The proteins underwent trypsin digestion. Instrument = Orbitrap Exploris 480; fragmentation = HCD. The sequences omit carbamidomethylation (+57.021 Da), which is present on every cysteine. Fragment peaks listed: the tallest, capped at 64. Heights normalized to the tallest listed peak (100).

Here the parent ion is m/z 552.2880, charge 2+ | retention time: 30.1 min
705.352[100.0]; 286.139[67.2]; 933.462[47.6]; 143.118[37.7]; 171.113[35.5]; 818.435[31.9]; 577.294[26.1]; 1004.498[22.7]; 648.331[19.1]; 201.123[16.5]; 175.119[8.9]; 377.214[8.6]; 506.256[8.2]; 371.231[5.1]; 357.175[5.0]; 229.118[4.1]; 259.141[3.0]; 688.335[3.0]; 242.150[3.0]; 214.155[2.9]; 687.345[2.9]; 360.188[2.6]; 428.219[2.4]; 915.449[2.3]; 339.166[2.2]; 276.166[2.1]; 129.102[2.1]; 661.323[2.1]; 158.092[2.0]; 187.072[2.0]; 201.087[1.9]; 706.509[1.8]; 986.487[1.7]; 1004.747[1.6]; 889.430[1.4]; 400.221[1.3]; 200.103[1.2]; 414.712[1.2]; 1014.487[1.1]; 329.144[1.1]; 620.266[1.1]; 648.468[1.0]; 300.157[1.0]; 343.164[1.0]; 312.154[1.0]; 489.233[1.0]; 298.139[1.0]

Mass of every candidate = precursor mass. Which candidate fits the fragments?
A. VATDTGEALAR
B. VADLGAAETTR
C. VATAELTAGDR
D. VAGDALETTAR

Answer: B (VADLGAAETTR). The number of matched b and y ions is 4 for A, 12 for B, 4 for C and 6 for D.

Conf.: 0.99
Identified fragments: 143.118 -> a2 | 158.092 -> y1-NH3 | 171.113 -> b2 | 175.119 -> y1 | 187.072 -> internal-AD | 200.103 -> internal-GAA | 201.087 -> internal-AE | 201.123 -> internal-DL-CO | 229.118 -> internal-DL | 242.150 -> internal-LGA | 259.141 -> y2-NH3 | 276.166 -> y2 | 286.139 -> b3 | 300.157 -> internal-ADL | 329.144 -> internal-GAAE | 357.175 -> internal-ADLG | 360.188 -> y3-NH3 | 377.214 -> y3 | 489.233 -> y4-NH3 | 506.256 -> y4 | 577.294 -> y5 | 648.331 -> y6 | 687.345 -> y7-H2O | 705.352 -> y7 | 818.435 -> y8 | 915.449 -> y9-H2O | 933.462 -> y9 | 986.487 -> y10-H2O | 1004.498 -> y10